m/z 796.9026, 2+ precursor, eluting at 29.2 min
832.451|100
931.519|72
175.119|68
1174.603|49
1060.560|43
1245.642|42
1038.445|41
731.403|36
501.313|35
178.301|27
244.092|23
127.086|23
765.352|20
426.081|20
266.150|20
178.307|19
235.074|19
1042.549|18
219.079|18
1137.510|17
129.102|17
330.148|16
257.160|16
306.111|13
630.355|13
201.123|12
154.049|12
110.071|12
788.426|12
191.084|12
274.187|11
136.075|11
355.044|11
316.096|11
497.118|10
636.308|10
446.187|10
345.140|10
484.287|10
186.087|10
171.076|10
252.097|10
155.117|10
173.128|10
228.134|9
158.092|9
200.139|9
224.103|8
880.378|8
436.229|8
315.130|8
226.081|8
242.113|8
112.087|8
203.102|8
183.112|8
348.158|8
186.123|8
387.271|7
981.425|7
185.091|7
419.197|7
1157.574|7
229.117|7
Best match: LSM(+15.99)ANEVTTENIVR - 0.99
Mods: oxidation on M3
Formula: C65H113N19O25S
Monoisotopic mass: 1591.7876 Da
Error: +1.9 ppm
Share of listed intensity explained: 68%
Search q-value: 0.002
Protein: 5-formyltetrahydrofolate cyclo-ligase (O3P69_005630, A0AAW0U7E7)
Specificity: one end was not made by the enzyme
Stretches of unproven order: L1-S2
Labelled peaks: y7 (832.451) | y8 (931.519) | y1 (175.119) | y10 (1174.603) | y9 (1060.560) | y11 (1245.642) | y6 (731.403) | y4 (501.313) | internal-NE (244.092) | internal-SM(+15.99) (235.074) | y9-H2O (1042.549) | internal-M(+15.99)A (219.079) | b3-H2O (330.148) | y2-NH3 (257.160) | internal-SM(+15.99)A (306.111) | y5 (630.355) | b2 (201.123) | internal-M(+15.99)A-CO (191.084) | y2 (274.187) | internal-TTEN (446.187) | internal-TEN (345.140) | y4-NH3 (484.287) | internal-AN (186.087) | a2 (173.128) | internal-NI (228.134) | y1-NH3 (158.092) | internal-NI-CO (200.139) | internal-ANE (315.130) | internal-NE-H2O (226.081) | Imm-R-NH3 (112.087) | internal-TT (203.102) | b2-H2O (183.112) | b3 (348.158) | y3 (387.271) | internal-TT-H2O (185.091) | b4 (419.197) | y10-NH3 (1157.574) | internal-EV (229.117)

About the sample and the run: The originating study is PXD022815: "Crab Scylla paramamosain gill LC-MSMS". This sample is of Scylla paramamosain origin. Digestion protease: trypsin. Instrument and fragmentation method: Orbitrap Fusion Lumos, HCD.